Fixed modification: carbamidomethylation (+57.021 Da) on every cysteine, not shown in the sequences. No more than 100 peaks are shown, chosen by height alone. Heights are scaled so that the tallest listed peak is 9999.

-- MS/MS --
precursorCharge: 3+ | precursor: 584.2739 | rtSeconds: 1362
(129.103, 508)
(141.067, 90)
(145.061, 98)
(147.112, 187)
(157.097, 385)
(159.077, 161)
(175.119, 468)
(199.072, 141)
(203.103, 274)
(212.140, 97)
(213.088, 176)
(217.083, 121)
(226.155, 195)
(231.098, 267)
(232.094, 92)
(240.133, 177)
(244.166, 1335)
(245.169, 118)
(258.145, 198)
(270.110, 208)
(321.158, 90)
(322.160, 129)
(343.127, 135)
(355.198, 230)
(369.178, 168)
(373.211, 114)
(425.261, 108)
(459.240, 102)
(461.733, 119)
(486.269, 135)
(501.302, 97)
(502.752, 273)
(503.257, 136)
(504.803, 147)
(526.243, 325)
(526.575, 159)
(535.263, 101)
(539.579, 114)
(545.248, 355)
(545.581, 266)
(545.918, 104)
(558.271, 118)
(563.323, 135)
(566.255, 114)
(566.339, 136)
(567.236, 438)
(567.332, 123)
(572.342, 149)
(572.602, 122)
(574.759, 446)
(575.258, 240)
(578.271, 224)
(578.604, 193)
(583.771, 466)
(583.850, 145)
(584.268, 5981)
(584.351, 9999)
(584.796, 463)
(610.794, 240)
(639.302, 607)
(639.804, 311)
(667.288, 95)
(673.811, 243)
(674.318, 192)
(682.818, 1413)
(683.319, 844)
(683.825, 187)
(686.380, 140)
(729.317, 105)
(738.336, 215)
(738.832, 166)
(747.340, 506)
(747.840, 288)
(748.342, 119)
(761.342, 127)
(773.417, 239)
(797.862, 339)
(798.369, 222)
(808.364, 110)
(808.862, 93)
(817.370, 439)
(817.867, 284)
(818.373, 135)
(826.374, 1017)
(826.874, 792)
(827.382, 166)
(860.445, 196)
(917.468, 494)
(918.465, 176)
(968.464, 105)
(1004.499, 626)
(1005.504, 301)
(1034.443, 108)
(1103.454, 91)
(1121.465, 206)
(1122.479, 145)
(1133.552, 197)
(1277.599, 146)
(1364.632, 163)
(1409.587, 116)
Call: VGTESGSESGSSNAKEPK
Posterior probability: 99%
Mods: none; Elemental formula: C69H115N21O32; Precursor mass error: -1.0 ppm; Organism: Homo sapiens; Order not shown by the fragments: none
Ion assignments:
682.818 y14++
244.166 y2
826.374 y17++
683.319 y14++ 13C
826.874 y17++ 13C
1004.499 y10
639.302 y13++
129.103 a2
747.340 y15++
917.468 y9
817.370 y17-H2O++
157.097 b2
797.862 y16++
639.804 y13++ 13C
1005.504 y10 13C
747.840 y15++ 13C
817.867 y17-H2O++ 13C
203.103 internal TE-CO
502.752 y10++
231.098 internal TE
673.811 y14-H2O++
610.794 y12++
773.417 y7
355.198 y3-H2O
578.271 prec-H2O+++
798.369 y16++ 13C
738.336 y15-H2O++
258.145 b3
1133.552 y11
860.445 y8
226.155 y2-H2O
578.604 prec-H2O+++ 13C
674.318 y14-H2O++ 13C
683.825 y14++ 13C2
147.112 y1
240.133 b3-H2O
918.465 y9 13C
213.088 internal TE-H2O
369.178 b4-H2O
827.382 y17++ 13C2
738.832 y15-H2O++ 13C
1364.632 y14
159.077 internal GT
572.342 y5
1277.599 y13
199.072 internal ES-H2O
686.380 y6
503.257 y10++ 13C
818.373 y17-H2O++ 13C2
217.083 internal ES
748.342 y15++ 13C2
245.169 y2 13C
558.271 y11-H2O++
373.211 y3
459.240 y9++
145.061 internal SG
501.302 y4
232.094 internal SGS
141.067 internal GT-H2O

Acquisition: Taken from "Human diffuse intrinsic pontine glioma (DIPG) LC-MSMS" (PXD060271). Origin (species): Homo sapiens. The protease used was trypsin. Recorded with HCD fragmentation (instrument: Q Exactive HF).